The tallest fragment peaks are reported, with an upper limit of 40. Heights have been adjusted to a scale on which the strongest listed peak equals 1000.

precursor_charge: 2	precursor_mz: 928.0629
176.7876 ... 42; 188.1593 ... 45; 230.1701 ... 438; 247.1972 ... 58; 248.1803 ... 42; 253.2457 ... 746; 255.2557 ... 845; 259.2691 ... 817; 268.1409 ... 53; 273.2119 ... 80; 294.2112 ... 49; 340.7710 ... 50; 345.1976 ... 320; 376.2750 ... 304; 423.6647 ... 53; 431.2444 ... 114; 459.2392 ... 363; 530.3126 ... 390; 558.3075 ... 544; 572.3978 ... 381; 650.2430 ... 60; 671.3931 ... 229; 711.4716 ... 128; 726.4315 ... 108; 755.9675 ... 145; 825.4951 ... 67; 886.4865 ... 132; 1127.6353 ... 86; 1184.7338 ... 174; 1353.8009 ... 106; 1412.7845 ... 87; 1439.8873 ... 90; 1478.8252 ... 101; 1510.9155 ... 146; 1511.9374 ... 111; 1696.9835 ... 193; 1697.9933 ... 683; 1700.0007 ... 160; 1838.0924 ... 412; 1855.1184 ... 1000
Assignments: cleaved tag (230.1701) | b1 (345.1976) | y1 (376.2750) | a2 (431.2444) | b2 (459.2392) | a3 (530.3126) | b3 (558.3075) | y3 (572.3978) | b4 (671.3931) | y4-NH3 (711.4716) | y11(2+) (755.9675) | b6 (886.4865) | b8 (1127.6353) | y8 (1184.7338) | y11 (1510.9155) | parent (1855.1184)
Best candidate: (+229.16)-DNVISQIQRPVK(+229.16)
Probability correct: 99%
Runners-up: nothing close
Molecular formula: C76[13C]8H145N21[15N]2O23
Monoisotopic mass: 1854.1093 Da
Precursor error: +1.1 ppm
Matched intensity: 49%
Bonds covered: 8 of 11
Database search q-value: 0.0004

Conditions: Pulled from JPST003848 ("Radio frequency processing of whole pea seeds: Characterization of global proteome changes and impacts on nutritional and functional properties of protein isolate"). The material is from Lathyrus oleraceus subsp. oleraceus. Proteins were cut into peptides with trypsin. Source instrument: Q Exactive.